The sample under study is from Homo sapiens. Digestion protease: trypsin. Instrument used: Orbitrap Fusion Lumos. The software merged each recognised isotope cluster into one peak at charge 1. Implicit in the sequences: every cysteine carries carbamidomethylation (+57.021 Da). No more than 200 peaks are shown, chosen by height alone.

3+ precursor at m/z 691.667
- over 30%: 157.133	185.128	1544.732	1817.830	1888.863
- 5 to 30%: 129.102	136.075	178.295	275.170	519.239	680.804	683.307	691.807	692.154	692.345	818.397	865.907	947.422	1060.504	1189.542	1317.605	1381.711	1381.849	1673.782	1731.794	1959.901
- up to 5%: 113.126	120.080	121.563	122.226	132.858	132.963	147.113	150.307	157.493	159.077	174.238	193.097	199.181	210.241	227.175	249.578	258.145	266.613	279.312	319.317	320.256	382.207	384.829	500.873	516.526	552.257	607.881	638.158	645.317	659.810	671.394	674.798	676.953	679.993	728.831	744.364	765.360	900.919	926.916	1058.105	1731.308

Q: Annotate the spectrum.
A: 147.113 y1 +K, 275.170 y2 +Q, 519.239 y4 +EN[+0.9840], 947.422 y8, 1060.504 y9 +L, 1189.542 y10 +E, 1317.605 y11 +Q, 744.364 y13++ +GL, 1544.732 y14 +G, 1673.782 y15 +E, 865.907 y16++ +G, 1817.830 y17 +S, 1888.863 y18 +A, 1959.901 y19 +A, 185.128 b2 +LA, 129.102 y1-H2O, 258.145 y2-NH3, 382.207 b5-H2O, 157.133 a2, 159.077 int AS, 120.080 Imm-F

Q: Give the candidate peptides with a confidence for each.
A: LAASGEGGLQELSGHFEN[+0.9840]QK
Match confidence: highly likely, 95%

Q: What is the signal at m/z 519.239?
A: At m/z 519.239: y4, corresponding to the last 4 residues (ENQK), charge 1+.

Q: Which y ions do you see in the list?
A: y1, y2, y4, y8, y9, y10, y11, y13, y14, y15, y16, y17, y18 and y19.

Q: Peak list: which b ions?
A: b2.